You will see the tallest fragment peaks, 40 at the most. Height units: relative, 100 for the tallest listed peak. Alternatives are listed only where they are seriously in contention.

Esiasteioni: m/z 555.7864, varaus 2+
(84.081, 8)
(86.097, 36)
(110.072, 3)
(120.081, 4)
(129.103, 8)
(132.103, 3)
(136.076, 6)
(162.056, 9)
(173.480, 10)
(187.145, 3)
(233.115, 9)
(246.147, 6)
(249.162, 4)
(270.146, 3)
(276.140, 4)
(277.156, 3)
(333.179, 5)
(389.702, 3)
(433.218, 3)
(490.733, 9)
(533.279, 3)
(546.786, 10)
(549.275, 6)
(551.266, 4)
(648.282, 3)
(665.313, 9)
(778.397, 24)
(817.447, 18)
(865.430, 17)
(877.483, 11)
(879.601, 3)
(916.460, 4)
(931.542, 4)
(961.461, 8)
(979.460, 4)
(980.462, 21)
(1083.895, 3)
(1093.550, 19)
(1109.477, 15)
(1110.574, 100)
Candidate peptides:
#1 KM[Oxidation]FQNISNI - 0.99
PTMs: oxidation on M2 | Calculated monoisotopic mass: 1109.5539 Da | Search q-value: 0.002 | Neutral mass: 1109.558 Da | Stretches of unproven order: K1-M2, F3-Q4
Ion assignments: [(84.081, "immonium K-NH3"), (86.097, "immonium L/I"), (120.081, "immonium F"), (132.103, "y_1"), (246.147, "y_2"), (276.140, "b_2"), (333.179, "y_3"), (389.702, "b_6^2"), (433.218, "b_7^2"), (546.786, "precursor-H2O^2"), (551.266, "b_4"), (648.282, "b_5-NH3"), (665.313, "b_5"), (778.397, "b_6"), (865.430, "b_7"), (961.461, "b_8-H2O"), (1110.574, "precursor")]

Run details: The biological source of the sample is Homo sapiens. The sample: run type: fraction series; strain: SK-N-MC expressing HLA-A*02:01; material: cells; health: Ewing sarcoma; treatment: untreated; extract: HLA class I peptides (bb7.2 immunoprecipitation); fraction: 1. The analysis was done without digesting the sample with a protease. The data come from Orbitrap Fusion.